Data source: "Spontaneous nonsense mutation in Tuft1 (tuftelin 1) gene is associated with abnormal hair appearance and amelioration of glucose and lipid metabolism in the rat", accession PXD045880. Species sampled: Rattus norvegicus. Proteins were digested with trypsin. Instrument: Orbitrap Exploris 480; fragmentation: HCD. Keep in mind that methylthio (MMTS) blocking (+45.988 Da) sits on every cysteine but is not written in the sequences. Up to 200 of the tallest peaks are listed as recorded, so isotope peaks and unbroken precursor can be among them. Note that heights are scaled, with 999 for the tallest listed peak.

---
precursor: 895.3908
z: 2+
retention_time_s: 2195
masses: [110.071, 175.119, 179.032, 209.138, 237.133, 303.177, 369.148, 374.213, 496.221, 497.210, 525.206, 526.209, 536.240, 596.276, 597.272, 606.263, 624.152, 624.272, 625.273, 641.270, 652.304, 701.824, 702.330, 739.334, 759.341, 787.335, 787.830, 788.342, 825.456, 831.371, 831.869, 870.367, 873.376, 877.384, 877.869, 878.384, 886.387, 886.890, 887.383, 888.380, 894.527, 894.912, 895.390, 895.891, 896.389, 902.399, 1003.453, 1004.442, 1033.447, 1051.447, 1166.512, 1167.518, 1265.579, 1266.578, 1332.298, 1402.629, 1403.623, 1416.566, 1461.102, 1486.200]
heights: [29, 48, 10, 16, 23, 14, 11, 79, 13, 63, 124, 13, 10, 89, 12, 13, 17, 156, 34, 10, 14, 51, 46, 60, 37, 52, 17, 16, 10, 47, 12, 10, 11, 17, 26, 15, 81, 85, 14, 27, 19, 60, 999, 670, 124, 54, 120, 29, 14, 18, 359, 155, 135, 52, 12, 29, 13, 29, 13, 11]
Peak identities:
  175.119 y(1)
  303.177 y(2)
  374.213 y(3)
  652.304 y(5)
  739.334 y(6)
  902.399 y(7)
  1003.453 y(8)
  1166.512 y(9)
  1265.579 y(10)
  1402.629 y(11)
  701.824 y(11)^2+
  759.341 y(12)^2+
  831.371 y(14)^2+
  525.206 b(6)
  624.272 b(7)
  787.335 b(8)
  888.380 b(9)
  1051.447 b(10)
  1416.566 b(13)
  606.263 b(7)-H2O
  870.367 b(9)-H2O
  1033.447 b(10)-H2O
  497.210 a(6)
  596.276 a(7)
  886.387 precursor-H2O^2+
  895.390 precursor^2+
  209.138 int(HV-CO)
  237.133 int(HV)
  110.071 imm H
  526.209 b(6) iso1
  625.273 b(7) iso1
  702.330 y(11)^2+ iso1
  788.342 b(8) iso1
  831.869 y(14)^2+ iso1
  886.890 precursor-H2O^2+ iso1
  895.891 precursor^2+ iso1
  896.389 precursor^2+ iso2
  1167.518 y(9) iso1
  1266.578 y(10) iso1
  1403.623 y(11) iso1
Sequence: GASGDHVYTYSYDAQR
Assignment confidence: very high
Modified residues: none; Elemental formula: C77H108N22O28; Mass error: -1.8 ppm; Residues the ladder does not order: G1-A2, S3-G4, Y12-D13